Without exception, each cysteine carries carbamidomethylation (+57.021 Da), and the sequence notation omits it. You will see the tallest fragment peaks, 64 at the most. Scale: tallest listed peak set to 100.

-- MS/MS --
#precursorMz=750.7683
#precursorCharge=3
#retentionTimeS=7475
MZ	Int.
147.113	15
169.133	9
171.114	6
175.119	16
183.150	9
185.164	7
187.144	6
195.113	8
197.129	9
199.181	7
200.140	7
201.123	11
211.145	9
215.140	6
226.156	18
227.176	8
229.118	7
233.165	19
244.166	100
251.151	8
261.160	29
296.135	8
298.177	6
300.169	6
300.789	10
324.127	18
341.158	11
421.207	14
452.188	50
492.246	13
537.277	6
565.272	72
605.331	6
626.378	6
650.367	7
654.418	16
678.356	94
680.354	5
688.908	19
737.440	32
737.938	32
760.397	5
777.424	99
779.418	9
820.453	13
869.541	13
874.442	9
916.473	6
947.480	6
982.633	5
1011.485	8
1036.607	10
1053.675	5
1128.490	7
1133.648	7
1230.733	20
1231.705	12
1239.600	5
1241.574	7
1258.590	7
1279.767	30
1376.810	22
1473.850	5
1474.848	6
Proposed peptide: [Acetyl]-GSHQLLVPPPEALSKPLSIPK
How sure: firm
Elemental formula: C104H172N26O29; Monoisotopic mass: 2249.2784 Da; Intensity explained: 73%; Backbone bonds with an ion: 13 of 20; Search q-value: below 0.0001; Precursor neutral mass: 2249.283 Da; Order not fixed by the main ion series: G1-H3, P10-E11, S14-K15, P16-I19
Peaks accounted for:
147.113  y1
169.133  int(VP-CO)
183.150  int(PL-CO)
195.113  int(PP)
197.129  int(VP)
199.181  int(LL-CO)
201.123  int(LS)
211.145  int(PL)
226.156  y2-H2O
227.176  int(LL)
244.166  y2
296.135  a3
298.177  int(PLS)
324.127  b3
421.207  int(PPPE)
452.188  b4
492.246  int(PPPEA)
537.277  a5
565.272  b5
605.331  int(PPPEAL)
654.418  y6
678.356  b6
688.908  y13++
737.440  y14++
737.938  y14++ isotope
760.397  b7-NH3
777.424  b7
869.541  y8
982.633  y9
1053.675  y10
1279.767  y12
1376.810  y13
1473.850  y14
1474.848  y14 isotope

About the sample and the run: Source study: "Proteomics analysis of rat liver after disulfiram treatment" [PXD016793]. The material is from Rattus norvegicus. The protein sample was treated with trypsin for digestion. The spectra come from Q Exactive, and fragmentation was by HCD.